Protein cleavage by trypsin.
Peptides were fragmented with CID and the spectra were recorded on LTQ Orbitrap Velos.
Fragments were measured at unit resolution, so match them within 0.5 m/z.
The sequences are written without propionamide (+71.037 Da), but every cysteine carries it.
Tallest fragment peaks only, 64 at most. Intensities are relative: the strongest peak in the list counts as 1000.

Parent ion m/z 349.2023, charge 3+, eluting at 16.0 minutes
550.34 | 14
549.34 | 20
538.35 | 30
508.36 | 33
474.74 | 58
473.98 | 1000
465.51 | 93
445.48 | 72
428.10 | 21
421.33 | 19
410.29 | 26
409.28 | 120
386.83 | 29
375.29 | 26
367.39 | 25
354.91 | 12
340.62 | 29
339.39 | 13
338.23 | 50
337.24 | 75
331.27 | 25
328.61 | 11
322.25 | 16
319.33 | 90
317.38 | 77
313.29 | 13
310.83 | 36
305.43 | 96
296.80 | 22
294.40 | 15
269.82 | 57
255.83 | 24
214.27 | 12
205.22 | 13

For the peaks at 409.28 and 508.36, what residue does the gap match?
The residue matching the gap of 99.08 is valine (V), residue mass 99.07.

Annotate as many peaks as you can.
  409.28 y3 +AYR
  508.36 y4 +V
  367.39 y6++ +PQ
  445.48 y7++ +R
  473.98 y8++ +G
  538.35 b5
  269.82 b5++
  319.33 b6++ +V
  465.51 y8-NH3++

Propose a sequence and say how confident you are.
VGRPQVAYR [0.99]

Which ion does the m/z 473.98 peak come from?
Peak at m/z 473.98, assigned y8++: the last 8 residues (GRPQVAYR), charge 2+.

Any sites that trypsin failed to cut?
Zero.

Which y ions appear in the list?
y3, y4, y6, y7 and y8.

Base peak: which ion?
The peak at m/z 473.98 is the ion y8++, which here means the last 8 residues (GRPQVAYR), charge 2+.